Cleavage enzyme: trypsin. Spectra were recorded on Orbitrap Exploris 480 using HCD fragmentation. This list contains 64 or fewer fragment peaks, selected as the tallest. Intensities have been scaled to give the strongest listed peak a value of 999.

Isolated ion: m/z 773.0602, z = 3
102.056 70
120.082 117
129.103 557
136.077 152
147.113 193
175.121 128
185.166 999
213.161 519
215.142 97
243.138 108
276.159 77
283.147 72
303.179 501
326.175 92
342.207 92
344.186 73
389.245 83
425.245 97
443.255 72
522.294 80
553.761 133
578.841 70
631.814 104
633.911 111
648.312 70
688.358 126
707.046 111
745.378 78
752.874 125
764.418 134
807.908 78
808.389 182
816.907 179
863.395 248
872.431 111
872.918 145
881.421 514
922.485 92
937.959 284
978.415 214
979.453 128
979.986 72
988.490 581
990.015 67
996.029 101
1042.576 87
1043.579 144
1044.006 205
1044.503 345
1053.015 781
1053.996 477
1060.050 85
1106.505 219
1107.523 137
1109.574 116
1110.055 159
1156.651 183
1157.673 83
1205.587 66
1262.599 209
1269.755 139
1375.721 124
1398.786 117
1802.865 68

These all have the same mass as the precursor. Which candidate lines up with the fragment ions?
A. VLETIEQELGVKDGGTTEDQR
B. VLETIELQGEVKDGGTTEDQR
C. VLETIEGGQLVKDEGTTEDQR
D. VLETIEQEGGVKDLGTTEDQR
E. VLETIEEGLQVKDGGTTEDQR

VLETIEQELGVKDGGTTEDQR, listed as A. For the b and y ions, the match counts are 19 for A, 15 for B, 10 for C, 12 for D and 15 for E.

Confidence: 0.99
Annotated peaks: imm. E (102.06); y1 (175.12); a2 (185.17); b2 (213.16); internal TI (215.14); internal LE (243.14); y2 (303.18); internal LET-H2O (326.18); b3 (342.21); internal LET (344.19); b4-H2O (425.25); b4 (443.26); y10 2+ (553.76); y12 2+ (631.81); y5 (648.31); y13 2+ (688.36); y14 2+ (752.87); y15-H2O 2+ (807.91); y15-NH3 2+ (808.39); y15 2+ (816.91); y8 (863.40); y16-H2O 2+ (872.43); y16-NH3 2+ (872.92); y16 2+ (881.42); y17 2+ (937.96); y9 (978.42); y18-NH3 2+ (979.99); y18 2+ (988.49); y19-H2O 2+ (1044.01); y19-NH3 2+ (1044.50); y19 2+ (1053.02); y10 (1106.51); y20 2+ (1109.57); y11 (1205.59); y12 (1262.60); y13 (1375.72)